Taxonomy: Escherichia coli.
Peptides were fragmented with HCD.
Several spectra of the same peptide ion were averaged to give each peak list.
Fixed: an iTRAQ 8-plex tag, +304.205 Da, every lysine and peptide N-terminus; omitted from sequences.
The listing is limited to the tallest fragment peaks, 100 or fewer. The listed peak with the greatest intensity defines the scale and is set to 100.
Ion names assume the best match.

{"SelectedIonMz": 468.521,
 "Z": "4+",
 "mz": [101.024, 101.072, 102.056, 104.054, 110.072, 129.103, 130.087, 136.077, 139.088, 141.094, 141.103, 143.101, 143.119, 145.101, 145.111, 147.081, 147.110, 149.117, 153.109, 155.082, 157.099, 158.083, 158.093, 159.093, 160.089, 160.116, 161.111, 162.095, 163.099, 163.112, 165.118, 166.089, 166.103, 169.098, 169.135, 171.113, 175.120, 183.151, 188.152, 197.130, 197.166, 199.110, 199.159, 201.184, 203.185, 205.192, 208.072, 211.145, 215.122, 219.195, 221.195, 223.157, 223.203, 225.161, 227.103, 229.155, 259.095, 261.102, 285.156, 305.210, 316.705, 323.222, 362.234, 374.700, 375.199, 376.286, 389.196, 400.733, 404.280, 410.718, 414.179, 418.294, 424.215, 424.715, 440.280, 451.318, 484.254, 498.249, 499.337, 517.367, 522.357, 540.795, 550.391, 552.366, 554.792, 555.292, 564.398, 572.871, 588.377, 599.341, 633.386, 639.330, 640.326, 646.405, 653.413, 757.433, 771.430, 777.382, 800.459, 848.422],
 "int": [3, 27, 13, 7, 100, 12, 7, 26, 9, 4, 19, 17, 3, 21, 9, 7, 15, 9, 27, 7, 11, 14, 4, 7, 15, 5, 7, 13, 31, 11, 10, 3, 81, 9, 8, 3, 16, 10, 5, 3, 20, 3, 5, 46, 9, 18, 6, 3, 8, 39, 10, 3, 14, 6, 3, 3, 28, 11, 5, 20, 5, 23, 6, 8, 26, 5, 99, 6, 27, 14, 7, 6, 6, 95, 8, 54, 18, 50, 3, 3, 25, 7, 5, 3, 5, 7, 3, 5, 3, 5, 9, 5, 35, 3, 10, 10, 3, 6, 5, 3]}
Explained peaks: [(451.318, "y1"), (522.357, "y2"), (362.234, "b1"), (640.326, "b3"), (777.382, "b4"), (389.196, "b4^2+"), (848.422, "b5"), (424.715, "b5^2+"), (498.249, "b6^2+"), (554.792, "b7^2+"), (633.386, "y3-17"), (101.072, "immonium Q"), (110.072, "immonium H"), (136.077, "immonium Y"), (305.210, "tag ion"), (555.292, "b7^2+ isotope")]
Sequence: GYDHAFLLQAK
How sure: firm
Modified residues: only the fixed ones
Theoretical neutral mass: 1870.0562 Da
Intensity explained: 38%
Cleavages seen: 8 of 10
From protein: Aldose 1-epimerase (galM, P0A9C3)
Location: 243-253
Taxon: Escherichia coli
Stretches of unproven order: Y2-D3, L8-Q9